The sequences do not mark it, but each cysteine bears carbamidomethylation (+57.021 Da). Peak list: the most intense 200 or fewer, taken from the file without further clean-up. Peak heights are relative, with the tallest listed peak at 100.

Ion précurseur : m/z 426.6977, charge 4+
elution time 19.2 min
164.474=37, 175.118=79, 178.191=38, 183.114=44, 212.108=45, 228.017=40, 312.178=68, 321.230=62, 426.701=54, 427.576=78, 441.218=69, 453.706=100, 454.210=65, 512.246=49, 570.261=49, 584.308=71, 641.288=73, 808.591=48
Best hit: REPEEHQVEEEHR (99%)
PTMs: none | Calculated mass: 1702.7659 Da | Error: -2.5 ppm | Share of listed intensity explained: 61% | Backbone bonds with an ion: 7 of 12 | Source protein: Golgi integral membrane protein 4 (GOLIM4, O00461)
Peak assignments:
mz,ion
453.706,b(7) 2+
175.118,y(1)
641.288,b(5)
441.218,y(3)
312.178,y(2)
454.210,b(7) 2+ isotope
426.701,parent 4+
512.246,b(4)
570.261,y(4)
212.108,y(3)-H2O 2+

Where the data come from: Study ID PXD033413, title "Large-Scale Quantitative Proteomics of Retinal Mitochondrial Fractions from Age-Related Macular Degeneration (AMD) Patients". Sample from Homo sapiens. Recorded for this sample: material: retinal pigment epithelium, organelle-enriched fraction; clinical group: early AMD (Minnesota Grading System stage 2). The peptides come from proteins digested with trypsin. Which instrument? Orbitrap Fusion Lumos.